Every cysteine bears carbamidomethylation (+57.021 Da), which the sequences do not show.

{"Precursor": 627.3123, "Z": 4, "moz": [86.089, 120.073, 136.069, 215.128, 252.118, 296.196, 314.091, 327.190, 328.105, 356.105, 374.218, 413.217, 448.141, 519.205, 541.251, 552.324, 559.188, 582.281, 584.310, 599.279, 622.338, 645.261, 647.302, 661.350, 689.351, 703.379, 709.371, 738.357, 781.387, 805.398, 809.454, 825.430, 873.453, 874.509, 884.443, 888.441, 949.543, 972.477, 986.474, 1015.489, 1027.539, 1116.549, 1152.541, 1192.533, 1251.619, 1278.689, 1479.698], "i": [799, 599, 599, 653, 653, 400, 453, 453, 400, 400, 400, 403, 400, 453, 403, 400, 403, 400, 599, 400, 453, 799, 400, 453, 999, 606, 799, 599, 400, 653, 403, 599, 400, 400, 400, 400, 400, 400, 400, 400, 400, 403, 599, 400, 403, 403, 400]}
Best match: NVITEPIYPEVVHMFAVNMFR
Reliability: very likely, 90%
Modifications: none
Monoisotopic mass: 2505.2549 Da
Share of listed intensity explained: 11%
Backbone bonds with an ion: 5 of 20
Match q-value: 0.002
From protein: Serine/threonine-protein phosphatase 2A 56 kDa regulatory subunit gamma isoform (PPP2R5C, Q13362)
Organism: Homo sapiens
Ions assigned: {"y7": 884.443, "y8": 1015.489, "y9": 1152.541, "y10": 1251.619, "y12": 1479.698, "b9": 1027.539}

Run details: Biological source: Homo sapiens. Sample details: strain: 201B7 induced pluripotent stem cell line (passage 32); material: cell lysate tryptic digest. Peptides were generated by digestion with trypsin. Instrument | TripleTOF 5600.